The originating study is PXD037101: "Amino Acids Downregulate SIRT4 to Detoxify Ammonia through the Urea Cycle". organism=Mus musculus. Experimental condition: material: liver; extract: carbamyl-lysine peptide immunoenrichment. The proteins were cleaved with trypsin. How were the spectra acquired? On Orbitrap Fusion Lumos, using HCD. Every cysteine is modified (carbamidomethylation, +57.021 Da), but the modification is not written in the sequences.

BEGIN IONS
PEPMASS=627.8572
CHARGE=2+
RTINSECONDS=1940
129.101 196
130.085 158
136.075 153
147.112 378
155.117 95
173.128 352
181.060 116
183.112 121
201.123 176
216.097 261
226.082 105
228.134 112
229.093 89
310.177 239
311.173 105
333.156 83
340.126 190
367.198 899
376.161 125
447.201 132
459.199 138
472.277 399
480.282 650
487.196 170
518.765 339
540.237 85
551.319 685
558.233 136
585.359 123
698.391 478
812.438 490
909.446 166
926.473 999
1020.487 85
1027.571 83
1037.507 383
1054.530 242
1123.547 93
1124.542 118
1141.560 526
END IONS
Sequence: LNSQNILPVEK (confidence 0.90)
Modified residues: none
Calculated mass: 1253.6980 Da
Mass error: +1.5 ppm
Matched intensity: 15%
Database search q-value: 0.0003
Observed mass: 1253.700 Da
Order not fixed by the main ion series: L1-N2, S3-I6, P8-E10
Annotated peaks:
129.101,y1-18
130.085,y1-17
147.112,y1
228.134,b2
472.277,y4
540.237,b5-17
585.359,y5
1027.571,y9
Probably mixed in: LSQNNFALGYK (2+, m/z 627.83): b2 201.123, y2 310.177, y3 367.198, y4 480.282, y5 551.319, y8 926.473, y9 1054.530, y10 1141.560